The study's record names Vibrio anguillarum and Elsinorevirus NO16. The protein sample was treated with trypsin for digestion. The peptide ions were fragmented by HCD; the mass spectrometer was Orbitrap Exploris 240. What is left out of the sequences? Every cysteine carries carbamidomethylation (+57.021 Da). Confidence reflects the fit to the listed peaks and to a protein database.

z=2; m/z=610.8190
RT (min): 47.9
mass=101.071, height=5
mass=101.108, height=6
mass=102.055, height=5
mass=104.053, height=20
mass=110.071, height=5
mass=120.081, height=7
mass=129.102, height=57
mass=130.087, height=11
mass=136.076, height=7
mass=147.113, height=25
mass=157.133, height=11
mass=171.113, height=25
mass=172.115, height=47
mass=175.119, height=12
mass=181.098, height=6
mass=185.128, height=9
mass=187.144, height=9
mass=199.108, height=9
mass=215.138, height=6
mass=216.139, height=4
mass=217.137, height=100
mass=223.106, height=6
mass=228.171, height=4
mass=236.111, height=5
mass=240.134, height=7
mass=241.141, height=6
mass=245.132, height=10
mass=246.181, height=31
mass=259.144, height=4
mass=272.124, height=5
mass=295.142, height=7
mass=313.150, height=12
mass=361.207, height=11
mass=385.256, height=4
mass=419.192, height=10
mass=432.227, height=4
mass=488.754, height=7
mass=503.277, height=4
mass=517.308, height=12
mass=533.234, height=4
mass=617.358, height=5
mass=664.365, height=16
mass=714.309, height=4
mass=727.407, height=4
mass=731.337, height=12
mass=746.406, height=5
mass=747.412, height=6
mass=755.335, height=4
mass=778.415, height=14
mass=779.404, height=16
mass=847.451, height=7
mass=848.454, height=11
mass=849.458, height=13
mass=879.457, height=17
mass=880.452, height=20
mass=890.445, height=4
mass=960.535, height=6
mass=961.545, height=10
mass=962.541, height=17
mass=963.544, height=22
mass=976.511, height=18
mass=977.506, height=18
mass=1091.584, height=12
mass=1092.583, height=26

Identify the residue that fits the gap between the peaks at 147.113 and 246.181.
That is a gap of 99.068, so it matches valine (V) (residue mass 99.068).

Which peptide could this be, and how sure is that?
MIPTNFGVDVK
Assignment confidence: 99%

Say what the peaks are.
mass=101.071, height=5 n/a
mass=101.108, height=6 imm K
mass=102.055, height=5 n/a
mass=104.053, height=20 imm M
mass=110.071, height=5 n/a
mass=120.081, height=7 imm F
mass=129.102, height=57 y1-H2O+
mass=130.087, height=11 y1-NH3+
mass=136.076, height=7 n/a
mass=147.113, height=25 y1+
mass=157.133, height=11 n/a
mass=171.113, height=25 n/a
mass=172.115, height=47 n/a
mass=175.119, height=12 n/a
mass=181.098, height=6 n/a
mass=185.128, height=9 n/a
mass=187.144, height=9 n/a
mass=199.108, height=9 n/a
mass=215.138, height=6 n/a
mass=216.139, height=4 n/a
mass=217.137, height=100 a2+
mass=223.106, height=6 n/a
mass=228.171, height=4 y2-H2O+
mass=236.111, height=5 n/a
mass=240.134, height=7 n/a
mass=241.141, height=6 n/a
mass=245.132, height=10 b2+
mass=246.181, height=31 y2+
mass=259.144, height=4 n/a
mass=272.124, height=5 internal-GVD
mass=295.142, height=7 internal-PTN-H2O
mass=313.150, height=12 internal-PTN
mass=361.207, height=11 y3+
mass=385.256, height=4 n/a
mass=419.192, height=10 internal-FGVD
mass=432.227, height=4 n/a
mass=488.754, height=7 y9++
mass=503.277, height=4 n/a
mass=517.308, height=12 n/a
mass=533.234, height=4 n/a
mass=617.358, height=5 n/a
mass=664.365, height=16 y6+
mass=714.309, height=4 n/a
mass=727.407, height=4 n/a
mass=731.337, height=12 n/a
mass=746.406, height=5 n/a
mass=747.412, height=6 n/a
mass=755.335, height=4 n/a
mass=778.415, height=14 y7+
mass=779.404, height=16 n/a
mass=847.451, height=7 n/a
mass=848.454, height=11 n/a
mass=849.458, height=13 n/a
mass=879.457, height=17 y8+
mass=880.452, height=20 n/a
mass=890.445, height=4 n/a
mass=960.535, height=6 n/a
mass=961.545, height=10 n/a
mass=962.541, height=17 n/a
mass=963.544, height=22 n/a
mass=976.511, height=18 y9+
mass=977.506, height=18 y9+ isotope
mass=1091.584, height=12 n/a
mass=1092.583, height=26 n/a

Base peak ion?
The ion at m/z 217.137 is a2+, corresponding to the first 2 residues (MI), charge 1+, minus CO.

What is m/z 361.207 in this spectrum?
Ion y3+ is the peak at m/z 361.207: the last 3 residues (DVK), charge 1+.